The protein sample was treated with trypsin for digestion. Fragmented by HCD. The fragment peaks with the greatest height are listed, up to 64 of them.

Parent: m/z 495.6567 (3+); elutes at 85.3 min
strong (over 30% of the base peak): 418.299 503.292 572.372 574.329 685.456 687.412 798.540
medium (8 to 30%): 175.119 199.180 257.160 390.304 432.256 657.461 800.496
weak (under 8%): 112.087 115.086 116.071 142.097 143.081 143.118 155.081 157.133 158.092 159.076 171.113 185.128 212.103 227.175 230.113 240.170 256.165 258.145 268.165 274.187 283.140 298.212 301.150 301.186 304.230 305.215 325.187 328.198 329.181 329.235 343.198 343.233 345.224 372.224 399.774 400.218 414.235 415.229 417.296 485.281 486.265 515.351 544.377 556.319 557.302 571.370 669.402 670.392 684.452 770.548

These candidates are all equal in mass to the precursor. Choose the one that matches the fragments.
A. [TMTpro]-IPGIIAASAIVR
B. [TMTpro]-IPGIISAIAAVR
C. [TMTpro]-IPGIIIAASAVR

C, [TMTpro]-IPGIIIAASAVR. b and y ions matched to peaks: 9 for A, 10 for B and 13 for C.

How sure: 99%
Peak labels: 112.087 [immonium R-NH3], 115.086 [int. AA-CO], 143.081 [int. AA], 143.118 [int. GI-CO], 155.081 [int. PG], 157.133 [int. IA-CO], 158.092 [y_1-NH3+], 159.076 [int. AS], 171.113 [int. GI], 175.119 [y_1+], 185.128 [int. IA], 199.180 [int. II-CO], 212.103 [int. AAS-H2O], 227.175 [int. II], 230.113 [int. AAS], 256.165 [int. IAA], 257.160 [y_2-NH3+], 258.145 [int. SAV], 268.165 [int. PGI], 274.187 [y_2+], 298.212 [int. IIA], 301.150 [int. AASA], 305.215 [intact tag], 328.198 [y_3-NH3+], 329.181 [int. ASAV], 343.198 [int. IAAS], 345.224 [y_3+], 390.304 [a_1+], 415.229 [y_4-NH3+], 418.299 [b_1+], 432.256 [y_4+], 485.281 [y_5-H2O+], 486.265 [y_5-NH3+], 503.292 [y_5+], 515.351 [b_2+], 544.377 [a_3+], 556.319 [y_6-H2O+], 557.302 [y_6-NH3+], 572.372 [b_3+], 574.329 [y_6+], 657.461 [a_4+], 669.402 [y_7-H2O+], 670.392 [y_7-NH3+], 685.456 [b_4+], 687.412 [y_7+], 770.548 [a_5+], 798.540 [b_5+], 800.496 [y_8+]